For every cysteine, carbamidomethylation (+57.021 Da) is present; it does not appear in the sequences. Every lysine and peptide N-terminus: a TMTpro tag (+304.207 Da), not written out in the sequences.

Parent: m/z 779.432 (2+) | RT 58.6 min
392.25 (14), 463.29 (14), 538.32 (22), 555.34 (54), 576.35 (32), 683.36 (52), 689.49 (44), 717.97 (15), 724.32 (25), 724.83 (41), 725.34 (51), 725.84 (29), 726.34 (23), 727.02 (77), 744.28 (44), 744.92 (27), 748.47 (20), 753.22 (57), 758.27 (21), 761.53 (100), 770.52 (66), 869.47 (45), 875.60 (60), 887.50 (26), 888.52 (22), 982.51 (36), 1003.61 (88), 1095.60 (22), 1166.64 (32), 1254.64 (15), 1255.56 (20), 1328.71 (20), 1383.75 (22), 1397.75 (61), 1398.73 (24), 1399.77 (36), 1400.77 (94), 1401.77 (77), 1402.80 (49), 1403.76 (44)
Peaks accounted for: 392.25 b1+, 463.29 b2+, 538.32 y5-NH3+, 555.34 y5+, 576.35 b3+, 683.36 y6+, 689.49 b4+, 770.52 p-H2O++, 869.47 y8+, 875.60 b6+, 982.51 y9+, 1003.61 b7+, 1095.60 y10+, 1166.64 y11+, 1254.64 b10+, 1383.75 b11+
Interpretation: SALLGEQPPGER
How sure: 0.99
Formula: C61[13C]7H113N17[15N]2O22
Theoretical neutral mass: 1556.8483 Da
Matched intensity: 38%
Bonds covered: 8 of 11
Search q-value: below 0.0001
Species: Streptomyces formicae
Neutral mass: 1556.849 Da

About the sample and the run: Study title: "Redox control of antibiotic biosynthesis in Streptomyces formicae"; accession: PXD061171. Source organism: Streptomyces formicae. Experimental condition: material: whole-cell biomass; medium: SFM agar; time: 5 days growth. Cleavage enzyme: trypsin. Mass spectrometer Orbitrap Eclipse, fragmentation CID. Fragment tolerance: 0.5 m/z.